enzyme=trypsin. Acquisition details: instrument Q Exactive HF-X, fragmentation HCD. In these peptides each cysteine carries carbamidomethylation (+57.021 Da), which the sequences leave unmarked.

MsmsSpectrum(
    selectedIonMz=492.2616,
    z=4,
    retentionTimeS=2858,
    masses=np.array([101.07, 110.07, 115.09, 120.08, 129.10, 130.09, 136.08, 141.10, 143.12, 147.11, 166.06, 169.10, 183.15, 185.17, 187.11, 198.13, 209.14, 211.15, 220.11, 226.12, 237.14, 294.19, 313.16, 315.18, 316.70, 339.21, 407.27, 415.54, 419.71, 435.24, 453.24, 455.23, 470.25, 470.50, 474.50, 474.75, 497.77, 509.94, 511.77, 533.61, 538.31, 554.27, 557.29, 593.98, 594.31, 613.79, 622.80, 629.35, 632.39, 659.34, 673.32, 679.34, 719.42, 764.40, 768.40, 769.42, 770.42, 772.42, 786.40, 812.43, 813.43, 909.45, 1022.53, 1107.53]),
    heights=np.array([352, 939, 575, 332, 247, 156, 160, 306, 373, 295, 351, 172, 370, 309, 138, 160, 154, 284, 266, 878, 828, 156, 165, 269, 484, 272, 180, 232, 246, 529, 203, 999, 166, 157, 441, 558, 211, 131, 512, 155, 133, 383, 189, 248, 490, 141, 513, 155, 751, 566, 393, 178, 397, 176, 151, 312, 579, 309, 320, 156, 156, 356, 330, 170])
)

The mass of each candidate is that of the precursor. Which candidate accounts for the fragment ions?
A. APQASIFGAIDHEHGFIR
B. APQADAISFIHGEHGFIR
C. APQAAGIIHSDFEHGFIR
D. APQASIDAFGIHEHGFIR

APQAAGIIHSDFEHGFIR, listed as C. Matched ions (b and y): 6 for A, 5 for B, 13 for C and 6 for D.

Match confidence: 99%
Peak assignments:
- 101.07: imm Q
- 110.07: imm H
- 120.08: imm F
- 141.10: a2
- 169.10: b2
- 315.18: y5^2
- 415.54: y10^3
- 453.24: y7^2
- 474.50: y17^4
- 474.75: y17^4 iso1
- 509.94: y13^3
- 533.61: y14^3
- 538.31: int(PQAAGI)
- 554.27: y9^2
- 557.29: y15^3
- 613.79: y10-H2O^2
- 622.80: y10^2
- 629.35: y5
- 679.34: y11^2
- 764.40: y13^2
- 1107.53: y9
Looks chimeric with: VHPGHFYALPQSPQLFK/4 at m/z 492.27, with y1 147.11, b2 237.14, y2 294.19, y3 407.27, y5 632.39, y6 719.42, b8 909.45, b9 1022.53